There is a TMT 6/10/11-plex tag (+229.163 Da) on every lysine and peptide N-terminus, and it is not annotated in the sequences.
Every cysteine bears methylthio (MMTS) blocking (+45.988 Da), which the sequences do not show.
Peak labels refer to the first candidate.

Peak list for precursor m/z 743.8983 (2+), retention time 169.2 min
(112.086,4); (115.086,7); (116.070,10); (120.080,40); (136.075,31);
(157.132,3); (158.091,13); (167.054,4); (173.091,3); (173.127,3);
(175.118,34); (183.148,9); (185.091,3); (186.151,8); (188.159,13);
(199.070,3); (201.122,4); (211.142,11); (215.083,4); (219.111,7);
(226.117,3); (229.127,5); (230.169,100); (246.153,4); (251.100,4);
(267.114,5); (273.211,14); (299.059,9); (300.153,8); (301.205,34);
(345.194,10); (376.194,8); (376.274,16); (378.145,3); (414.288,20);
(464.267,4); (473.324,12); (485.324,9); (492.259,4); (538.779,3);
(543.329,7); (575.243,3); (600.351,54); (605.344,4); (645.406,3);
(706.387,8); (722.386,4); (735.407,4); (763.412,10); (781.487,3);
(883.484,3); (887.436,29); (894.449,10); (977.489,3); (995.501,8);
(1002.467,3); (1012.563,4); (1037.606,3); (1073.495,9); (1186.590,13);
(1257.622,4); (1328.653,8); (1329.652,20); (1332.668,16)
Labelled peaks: 175.118: y1 +R, 246.153: y2 +A, 887.436: y7, 1002.467: y8 +D, 1073.495: y9 +A, 1186.590: y10 +L, 301.205: b1 +A, 414.288: b2 +L, 485.324: b3 +A, 600.351: b4 +D, 763.412: b5 +Y, 894.449: b6 +M, 995.501: b7 +T, 158.091: y1-NH3, 229.127: y2-NH3, 376.194: y3-NH3, 977.489: b7-H2O, 273.211: a1, 173.127: int(TV-CO), 201.122: int(TV), 219.111: int(FA), 300.153: int(LAD), 112.086: immonium R-NH3, 120.080: immonium F, 136.075: immonium Y, 230.169: whole tag
Peptide call: ALADYMTVFAR, 99%
Molecular formula: C65[13C]4H108N15[15N]O18S | Precursor error: -2.2 ppm | Matched intensity: 66% | Cleavages seen: 9 of 10 | Protein: Endoplasmic reticulum protein SC65 (P3h4, Q64375) | Taxon: Rattus norvegicus

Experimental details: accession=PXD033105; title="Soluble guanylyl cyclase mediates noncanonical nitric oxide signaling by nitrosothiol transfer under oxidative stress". The study covers Mus musculus and Rattus norvegicus. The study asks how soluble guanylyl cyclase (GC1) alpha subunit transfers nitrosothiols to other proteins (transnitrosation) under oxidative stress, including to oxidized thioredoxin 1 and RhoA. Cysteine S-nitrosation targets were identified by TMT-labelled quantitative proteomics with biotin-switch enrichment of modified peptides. Proteolysis: trypsin. Which instrument? Q Exactive HF.